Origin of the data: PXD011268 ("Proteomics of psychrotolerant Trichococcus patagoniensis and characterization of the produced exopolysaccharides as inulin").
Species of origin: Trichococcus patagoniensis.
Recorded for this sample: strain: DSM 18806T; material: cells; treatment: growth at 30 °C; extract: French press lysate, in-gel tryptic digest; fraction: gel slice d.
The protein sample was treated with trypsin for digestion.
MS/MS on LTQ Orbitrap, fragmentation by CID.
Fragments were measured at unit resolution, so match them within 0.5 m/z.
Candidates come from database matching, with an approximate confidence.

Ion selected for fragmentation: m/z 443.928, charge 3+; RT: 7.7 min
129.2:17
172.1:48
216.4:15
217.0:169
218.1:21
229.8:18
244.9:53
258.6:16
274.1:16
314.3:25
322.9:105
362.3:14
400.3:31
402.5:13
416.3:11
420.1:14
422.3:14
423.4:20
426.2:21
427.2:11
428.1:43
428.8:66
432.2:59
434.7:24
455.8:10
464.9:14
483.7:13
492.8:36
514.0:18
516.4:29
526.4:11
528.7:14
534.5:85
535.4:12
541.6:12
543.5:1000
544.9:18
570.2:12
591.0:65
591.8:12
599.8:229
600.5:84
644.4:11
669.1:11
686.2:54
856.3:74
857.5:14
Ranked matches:
  MITKPDKNKVR (99%)
Mods: none
Formula: C57H104N18O16S
Calculated monoisotopic mass: 1328.7598 Da
Explained intensity: 73%
Organism: Trichococcus patagoniensis
Fragment matches:
- a2+, 217.0
- b2+, 244.9
- y5++ or y8-H2O+++, 322.9
- y10+++, 400.3
- y7++, 428.8
- y8++, 492.8
- y4+, 516.4
- y9-H2O++ or y9-NH3++, 534.5
- y9++, 543.5
- y10++, 599.8
- b6+, 686.2
- y7+, 856.3
- y7+ iso1, 857.5